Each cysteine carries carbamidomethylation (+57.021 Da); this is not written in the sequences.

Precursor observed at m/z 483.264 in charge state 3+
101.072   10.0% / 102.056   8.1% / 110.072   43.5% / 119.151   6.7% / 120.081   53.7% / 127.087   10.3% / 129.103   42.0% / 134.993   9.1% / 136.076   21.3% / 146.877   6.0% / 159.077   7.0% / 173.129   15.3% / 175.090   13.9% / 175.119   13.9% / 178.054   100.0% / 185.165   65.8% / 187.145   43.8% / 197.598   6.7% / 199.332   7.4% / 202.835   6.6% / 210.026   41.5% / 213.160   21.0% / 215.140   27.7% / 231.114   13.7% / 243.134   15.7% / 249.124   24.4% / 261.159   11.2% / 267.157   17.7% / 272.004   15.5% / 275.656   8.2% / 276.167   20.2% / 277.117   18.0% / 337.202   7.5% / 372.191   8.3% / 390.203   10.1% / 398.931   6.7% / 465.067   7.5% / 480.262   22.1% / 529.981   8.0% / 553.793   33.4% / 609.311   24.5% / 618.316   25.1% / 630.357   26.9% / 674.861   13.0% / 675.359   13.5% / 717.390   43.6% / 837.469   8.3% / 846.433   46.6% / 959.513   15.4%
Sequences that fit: {"VLEFLESPKETR": 0.99}
Mods: none
Chemical formula: C65H106N16O21
Share of listed intensity explained: 55%
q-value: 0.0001
Neutral mass: 1446.770 Da
Stretches of unproven order: K9-E10
Identified fragments:
101.072   10.0% (none) / 102.056   8.1% (Imm-E) / 110.072   43.5% (none) / 119.151   6.7% (none) / 120.081   53.7% (Imm-F) / 127.087   10.3% (none) / 129.103   42.0% (none) / 134.993   9.1% (none) / 136.076   21.3% (none) / 146.877   6.0% (none) / 159.077   7.0% (none) / 173.129   15.3% (none) / 175.090   13.9% (none) / 175.119   13.9% (y1) / 178.054   100.0% (none) / 185.165   65.8% (a2) / 187.145   43.8% (none) / 197.598   6.7% (none) / 199.332   7.4% (none) / 202.835   6.6% (none) / 210.026   41.5% (none) / 213.160   21.0% (b2) / 215.140   27.7% (internal LE-CO) / 231.114   13.7% (none) / 243.134   15.7% (internal LE) / 249.124   24.4% (internal EF-CO) / 261.159   11.2% (internal FL) / 267.157   17.7% (y4²⁺) / 272.004   15.5% (none) / 275.656   8.2% (none) / 276.167   20.2% (y2) / 277.117   18.0% (internal EF) / 337.202   7.5% (none) / 372.191   8.3% (internal LEF-H2O) / 390.203   10.1% (internal LEF) / 398.931   6.7% (none) / 465.067   7.5% (none) / 480.262   22.1% (y8²⁺) / 529.981   8.0% (none) / 553.793   33.4% (y9²⁺) / 609.311   24.5% (y10-H2O²⁺) / 618.316   25.1% (y10²⁺) / 630.357   26.9% (y5) / 674.861   13.0% (y11²⁺) / 675.359   13.5% (y11²⁺ iso1) / 717.390   43.6% (y6) / 837.469   8.3% (none) / 846.433   46.6% (y7) / 959.513   15.4% (y8)

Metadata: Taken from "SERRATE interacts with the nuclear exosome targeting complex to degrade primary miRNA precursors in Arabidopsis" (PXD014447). This sample is of Arabidopsis thaliana origin. Enzyme used for proteolysis: trypsin. Measurements were performed with Q Exactive as the instrument.